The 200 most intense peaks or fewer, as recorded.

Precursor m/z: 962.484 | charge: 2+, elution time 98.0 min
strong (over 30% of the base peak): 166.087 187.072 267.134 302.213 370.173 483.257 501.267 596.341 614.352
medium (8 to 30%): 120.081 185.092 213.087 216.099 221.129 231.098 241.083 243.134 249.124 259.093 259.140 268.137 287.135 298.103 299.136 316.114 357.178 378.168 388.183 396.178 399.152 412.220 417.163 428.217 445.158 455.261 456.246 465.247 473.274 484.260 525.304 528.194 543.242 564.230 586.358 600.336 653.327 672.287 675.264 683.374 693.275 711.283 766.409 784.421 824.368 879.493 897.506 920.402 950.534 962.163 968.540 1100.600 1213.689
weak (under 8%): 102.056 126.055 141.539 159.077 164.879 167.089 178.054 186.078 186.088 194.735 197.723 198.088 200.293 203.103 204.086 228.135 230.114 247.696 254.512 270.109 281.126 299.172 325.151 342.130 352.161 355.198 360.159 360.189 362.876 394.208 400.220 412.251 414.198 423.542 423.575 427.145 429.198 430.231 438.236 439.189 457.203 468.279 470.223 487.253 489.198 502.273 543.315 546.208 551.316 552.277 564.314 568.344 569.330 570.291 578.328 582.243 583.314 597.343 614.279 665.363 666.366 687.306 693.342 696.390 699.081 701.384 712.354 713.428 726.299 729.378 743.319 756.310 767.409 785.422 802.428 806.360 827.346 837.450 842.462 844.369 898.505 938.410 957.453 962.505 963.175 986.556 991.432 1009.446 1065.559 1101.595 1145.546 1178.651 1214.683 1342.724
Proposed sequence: ASGATILSTLANLEGEETF
Estimated confidence: confident, 99%
Mods: none | Chemical formula: C83H134N20O32 | Intensity explained: 63% | Backbone bonds with an ion: 16 of 18 | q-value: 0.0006 | From protein: T-complex protein 1 subunit alpha (TCP1, P17987) | Organism: Homo sapiens | Observed mass: 1922.953 Da | Termini: one end was not made by the enzyme | Stretches of unproven order: A1-S2, G15-E16
Fragment matches:
102.056: imm(E)
120.081: imm(F)
159.077: b2
166.087: y1
167.089: y1 isotope
186.088: internal-AN
187.072: internal-EG
198.088: b3-H2O
203.103: internal-ET-CO
213.087: internal-ET-H2O
216.099: b3
228.135: internal-NL
230.114: internal-GAT
231.098: internal-ET
241.083: internal-EE-H2O
243.134: internal-LE
249.124: y2-H2O
259.093: internal-EE
259.140: a4
267.134: y2
268.137: y2 isotope
287.135: b4
298.103: internal-EGE-H2O
299.172: internal-LAN
316.114: internal-EGE
357.178: internal-NLE
360.189: a5
370.173: b5-H2O
378.168: y3-H2O
388.183: b5
396.178: y3
400.220: internal-TLAN
414.198: internal-NLEG
417.163: internal-GEET
428.217: internal-ANLE
429.198: internal-LEGE
445.158: internal-EGEE
473.274: a6
483.257: b6-H2O
484.260: b6-H2O isotope
501.267: b6
502.273: b6 isotope
564.230: y5-H2O
582.243: y5
586.358: a7
596.341: b7-H2O
597.343: b7-H2O isotope
614.352: b7
683.374: b8-H2O
693.275: y6-H2O
701.384: b8
711.283: y6
784.421: b9-H2O
785.422: b9-H2O isotope
802.428: b9
806.360: y7-H2O
824.368: y7
897.506: b10-H2O
898.505: b10-H2O isotope
920.402: y8-H2O
938.410: y8
968.540: b11-H2O
986.556: b11
991.432: y9-H2O
1009.446: y9
1100.600: b12
1101.595: b12 isotope
1213.689: b13
1214.683: b13 isotope
1342.724: b14

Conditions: Derived from Homo sapiens. The protease used was trypsin. These are HCD spectra.